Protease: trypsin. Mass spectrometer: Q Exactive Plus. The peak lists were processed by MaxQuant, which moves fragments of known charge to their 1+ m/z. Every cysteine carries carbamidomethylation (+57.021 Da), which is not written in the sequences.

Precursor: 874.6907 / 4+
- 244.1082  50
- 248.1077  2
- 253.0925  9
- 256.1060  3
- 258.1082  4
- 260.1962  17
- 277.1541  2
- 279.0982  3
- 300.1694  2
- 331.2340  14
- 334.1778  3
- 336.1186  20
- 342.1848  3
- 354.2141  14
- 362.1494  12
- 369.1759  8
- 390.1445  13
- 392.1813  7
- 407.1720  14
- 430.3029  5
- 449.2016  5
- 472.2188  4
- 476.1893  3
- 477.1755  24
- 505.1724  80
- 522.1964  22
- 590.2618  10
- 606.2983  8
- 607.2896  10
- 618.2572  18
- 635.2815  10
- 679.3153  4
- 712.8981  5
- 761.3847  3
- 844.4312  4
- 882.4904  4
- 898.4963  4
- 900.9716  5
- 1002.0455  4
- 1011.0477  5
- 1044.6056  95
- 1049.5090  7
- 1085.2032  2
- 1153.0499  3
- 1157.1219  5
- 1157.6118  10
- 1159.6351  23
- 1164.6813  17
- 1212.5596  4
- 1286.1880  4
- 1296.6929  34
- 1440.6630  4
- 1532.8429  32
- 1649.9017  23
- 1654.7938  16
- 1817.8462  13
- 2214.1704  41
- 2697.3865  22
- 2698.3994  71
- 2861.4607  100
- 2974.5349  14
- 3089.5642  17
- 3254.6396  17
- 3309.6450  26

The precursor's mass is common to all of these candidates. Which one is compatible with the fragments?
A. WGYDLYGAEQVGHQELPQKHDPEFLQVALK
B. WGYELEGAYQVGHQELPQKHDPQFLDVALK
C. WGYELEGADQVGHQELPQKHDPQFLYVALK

Answer: A

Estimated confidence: firm, 99%
Fragment assignments:
  260.1962 y2
  331.2340 y3
  430.3029 y4
  1044.6056 y9
  1159.6351 y10
  1296.6929 y11
  712.8981 y12^2
  1649.9017 y14
  2214.1704 y19
  1157.1219 y20^2
  2698.3994 y24
  2861.4607 y25
  2974.5349 y26
  3089.5642 y27
  3309.6450 y29
  244.1082 b2
  407.1720 b3
  522.1964 b4
  635.2815 b5
  607.2896 a5
  253.0925 int(HD)
  258.1082 int(EQ)
  277.1541 int(LY)
  279.0982 int(YD)
  334.1778 int(LYG)
  336.1186 int(GYD)
  354.2141 int(PQK)
  392.1813 int(YDL)
  449.2016 int(GYDL)
  606.2983 int(PQKHD)